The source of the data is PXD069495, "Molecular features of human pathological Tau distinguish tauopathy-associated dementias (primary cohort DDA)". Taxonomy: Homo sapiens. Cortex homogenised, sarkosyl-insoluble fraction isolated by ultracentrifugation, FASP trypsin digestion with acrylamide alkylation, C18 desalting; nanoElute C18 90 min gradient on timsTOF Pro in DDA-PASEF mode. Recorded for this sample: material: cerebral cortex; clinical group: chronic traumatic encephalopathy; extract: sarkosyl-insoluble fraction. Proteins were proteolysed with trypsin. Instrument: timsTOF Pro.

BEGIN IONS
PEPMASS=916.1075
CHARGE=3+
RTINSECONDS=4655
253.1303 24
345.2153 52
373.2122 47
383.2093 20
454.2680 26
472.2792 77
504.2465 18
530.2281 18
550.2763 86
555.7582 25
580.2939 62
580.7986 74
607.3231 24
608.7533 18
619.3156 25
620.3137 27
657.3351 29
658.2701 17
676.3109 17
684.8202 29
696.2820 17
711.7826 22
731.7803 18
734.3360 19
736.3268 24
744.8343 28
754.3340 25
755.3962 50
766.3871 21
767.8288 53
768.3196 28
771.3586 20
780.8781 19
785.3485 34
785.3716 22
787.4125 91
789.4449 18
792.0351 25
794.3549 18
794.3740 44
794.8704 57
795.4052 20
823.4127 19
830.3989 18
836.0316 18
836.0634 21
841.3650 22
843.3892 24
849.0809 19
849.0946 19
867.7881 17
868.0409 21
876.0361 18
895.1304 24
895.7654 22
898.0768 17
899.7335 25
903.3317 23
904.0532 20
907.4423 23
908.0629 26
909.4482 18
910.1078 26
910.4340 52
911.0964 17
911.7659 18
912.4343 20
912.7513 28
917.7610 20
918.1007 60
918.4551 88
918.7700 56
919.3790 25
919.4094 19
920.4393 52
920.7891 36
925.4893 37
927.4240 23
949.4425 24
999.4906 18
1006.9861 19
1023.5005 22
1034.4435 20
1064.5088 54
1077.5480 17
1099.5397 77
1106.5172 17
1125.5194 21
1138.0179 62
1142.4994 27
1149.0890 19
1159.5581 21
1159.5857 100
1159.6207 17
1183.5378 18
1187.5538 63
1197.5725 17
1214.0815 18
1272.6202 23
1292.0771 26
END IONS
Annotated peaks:
755.3962  y(7)
925.4893  y(9) +GI
1099.5397  y(10) +C[+71.0371]
550.2763  y(10)++
767.8288  b(13)++
1183.5378  b(21)++
1292.0771  b(23)-NH3++
Call: ADQELM[+15.9949]TYSHDNIIC[+71.0371]GITSVSFSK
ID confidence: tentative
Observed mass: 2745.301 Da